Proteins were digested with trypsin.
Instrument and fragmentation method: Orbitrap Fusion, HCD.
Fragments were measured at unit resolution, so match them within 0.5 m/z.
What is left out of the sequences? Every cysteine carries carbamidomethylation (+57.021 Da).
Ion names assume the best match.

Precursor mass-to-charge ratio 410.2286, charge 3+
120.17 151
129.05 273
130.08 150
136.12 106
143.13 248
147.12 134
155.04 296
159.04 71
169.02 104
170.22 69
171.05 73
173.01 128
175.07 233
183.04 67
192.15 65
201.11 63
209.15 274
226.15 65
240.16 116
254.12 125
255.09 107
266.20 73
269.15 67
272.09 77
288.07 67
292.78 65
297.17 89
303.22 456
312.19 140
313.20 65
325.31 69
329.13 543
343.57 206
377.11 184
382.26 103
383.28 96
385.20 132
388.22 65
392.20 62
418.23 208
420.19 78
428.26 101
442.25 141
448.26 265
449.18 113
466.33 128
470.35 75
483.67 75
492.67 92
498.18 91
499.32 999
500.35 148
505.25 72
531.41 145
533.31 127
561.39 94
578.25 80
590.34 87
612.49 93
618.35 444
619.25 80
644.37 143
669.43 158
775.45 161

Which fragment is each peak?
175.07	y1
303.22	y2
418.23	y3
531.41	y4
266.20	y4 2+
644.37	y5
775.45	y6
388.22	y6 2+
466.33	y8 2+
201.11	b2
183.04	b2-H2O
173.01	a2

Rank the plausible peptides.
EAPGVMLIDKR
Match probability: 99%

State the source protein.
Aspartate-semialdehyde dehydrogenase (asd, A0A7Y7QS36, Sphingomonas sanguinis), residues 267 to 277.

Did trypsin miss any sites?
Missed cleavages: 1; C-terminal to K10.

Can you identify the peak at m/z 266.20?
Assignment for m/z 266.20: y4 2+, i.e. the last 4 residues (IDKR), charge 2+.